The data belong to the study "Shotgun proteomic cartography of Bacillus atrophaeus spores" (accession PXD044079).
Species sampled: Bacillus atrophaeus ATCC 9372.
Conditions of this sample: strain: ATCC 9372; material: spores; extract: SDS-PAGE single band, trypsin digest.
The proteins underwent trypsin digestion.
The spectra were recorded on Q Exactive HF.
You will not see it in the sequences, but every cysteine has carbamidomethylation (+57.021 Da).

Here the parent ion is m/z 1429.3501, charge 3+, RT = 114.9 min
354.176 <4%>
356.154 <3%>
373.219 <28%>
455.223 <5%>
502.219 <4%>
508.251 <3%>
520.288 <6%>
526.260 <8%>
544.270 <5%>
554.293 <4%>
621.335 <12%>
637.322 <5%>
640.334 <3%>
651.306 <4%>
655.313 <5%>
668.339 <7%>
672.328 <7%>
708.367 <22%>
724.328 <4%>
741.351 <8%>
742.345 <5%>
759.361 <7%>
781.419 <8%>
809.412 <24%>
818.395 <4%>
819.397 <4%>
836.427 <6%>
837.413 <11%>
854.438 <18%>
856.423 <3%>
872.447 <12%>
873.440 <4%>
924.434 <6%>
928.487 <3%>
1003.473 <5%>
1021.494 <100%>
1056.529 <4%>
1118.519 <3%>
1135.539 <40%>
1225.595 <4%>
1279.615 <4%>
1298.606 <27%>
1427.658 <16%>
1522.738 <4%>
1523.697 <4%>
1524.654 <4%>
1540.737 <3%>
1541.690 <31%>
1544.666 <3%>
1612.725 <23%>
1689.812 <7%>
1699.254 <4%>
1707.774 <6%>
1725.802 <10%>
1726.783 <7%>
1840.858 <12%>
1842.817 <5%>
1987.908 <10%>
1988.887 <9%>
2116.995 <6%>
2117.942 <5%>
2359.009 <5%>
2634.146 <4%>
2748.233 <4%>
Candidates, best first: {"AVNSTAQSLPANAASGVLFQNEQFDLANEYNPDTSTFTPR": "99%"}
Modifications: none; Calculated mass: 4285.0200 Da; Error: +2.0 ppm; Explained intensity: 79%; Bond coverage: 22 of 39; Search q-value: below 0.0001; Source protein: C1q domain-containing protein (BATR1942_15130, A0ABM5M1M3); Organism: Bacillus atrophaeus; Precursor neutral mass: 4285.028 Da; Stretches of unproven order: A1-A6, P10-A13, A14-L18, F19-Q20, N21-Q23, T38-R40
Annotated peaks: 373.219: y3 +TPR, 520.288: y4 +F, 621.335: y5 +T, 708.367: y6 +S, 809.412: y7 +T, 924.434: y8 +D, 1021.494: y9 +P, 1135.539: y10 +N, 1298.606: y11 +Y, 1427.658: y12 +E, 1541.690: y13 +N, 1612.725: y14 +A, 1725.802: y15 +L, 1840.858: y16 +D, 1987.908: y17 +F, 2359.009: y20 +NEQ, 2634.146: y22 +FQ, 1707.774: y31^2+, 544.270: b6, 672.328: b7 +Q, 759.361: b8 +S, 872.447: b9 +L, 1225.595: b13, 1003.473: y9-18, 1118.519: y10-17, 1523.697: y13-18, 1524.654: y13-17, 1699.254: y31-17^2+, 354.176: b4-18, 455.223: b5-18, 526.260: b6-18, 655.313: b7-17, 741.351: b8-18, 742.345: b8-17, 854.438: b9-18, 1279.615: b14-17, 1522.738: b17-17